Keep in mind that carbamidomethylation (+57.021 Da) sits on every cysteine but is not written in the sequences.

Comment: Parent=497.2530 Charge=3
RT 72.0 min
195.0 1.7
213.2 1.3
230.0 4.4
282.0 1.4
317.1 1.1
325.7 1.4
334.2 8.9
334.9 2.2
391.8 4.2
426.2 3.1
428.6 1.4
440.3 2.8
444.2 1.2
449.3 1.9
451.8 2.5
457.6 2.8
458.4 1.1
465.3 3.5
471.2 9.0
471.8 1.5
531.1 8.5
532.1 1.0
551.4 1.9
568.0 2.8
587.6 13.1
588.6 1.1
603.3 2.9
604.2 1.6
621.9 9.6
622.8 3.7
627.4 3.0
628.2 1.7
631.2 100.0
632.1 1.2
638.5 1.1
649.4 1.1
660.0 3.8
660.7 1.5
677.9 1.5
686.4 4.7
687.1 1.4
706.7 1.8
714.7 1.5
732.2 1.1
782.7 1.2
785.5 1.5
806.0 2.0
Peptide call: TQSIYDDLKNHR
Match probability: 0.99
Modifications: none
Theoretical neutral mass: 1488.7321 Da
Intensity explained: 66%
Cleavages seen: 6 of 11
Organism: Bos taurus
Neutral mass: 1488.737 Da
Order not fixed by the main ion series: T1-Q2, Y5-D6, L8-K9, N10-R12
Fragment annotation:
195.0 1.7 [?]
213.2 1.3 [?]
230.0 4.4 [b(2)]
282.0 1.4 [?]
317.1 1.1 [?]
325.7 1.4 [?]
334.2 8.9 [y(5)^2]
334.9 2.2 [?]
391.8 4.2 [y(6)^2]
426.2 3.1 [y(3)]
428.6 1.4 [?]
440.3 2.8 [y(7)-H2O^2]
444.2 1.2 [?]
449.3 1.9 [?]
451.8 2.5 [?]
457.6 2.8 [?]
458.4 1.1 [?]
465.3 3.5 [?]
471.2 9.0 [?]
471.8 1.5 [?]
531.1 8.5 [y(8)^2]
532.1 1.0 [?]
551.4 1.9 [?]
568.0 2.8 [?]
587.6 13.1 [y(9)^2]
588.6 1.1 [?]
603.3 2.9 [?]
604.2 1.6 [?]
621.9 9.6 [y(10)-H2O^2]
622.8 3.7 [?]
627.4 3.0 [?]
628.2 1.7 [?]
631.2 100.0 [y(10)^2]
632.1 1.2 [?]
638.5 1.1 [?]
649.4 1.1 [?]
660.0 3.8 [?]
660.7 1.5 [?]
677.9 1.5 [?]
686.4 4.7 [?]
687.1 1.4 [?]
706.7 1.8 [?]
714.7 1.5 [?]
732.2 1.1 [?]
782.7 1.2 [?]
785.5 1.5 [?]
806.0 2.0 [?]

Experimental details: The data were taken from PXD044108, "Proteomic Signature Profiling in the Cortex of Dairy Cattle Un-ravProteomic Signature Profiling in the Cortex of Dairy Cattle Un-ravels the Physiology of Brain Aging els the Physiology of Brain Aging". The sample was sourced from Bos taurus. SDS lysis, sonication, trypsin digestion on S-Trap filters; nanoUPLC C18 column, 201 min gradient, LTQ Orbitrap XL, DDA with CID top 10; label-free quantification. Enzyme: trypsin. The peptide ions were fragmented by CID. Fragment m/z values are accurate only to about 0.5.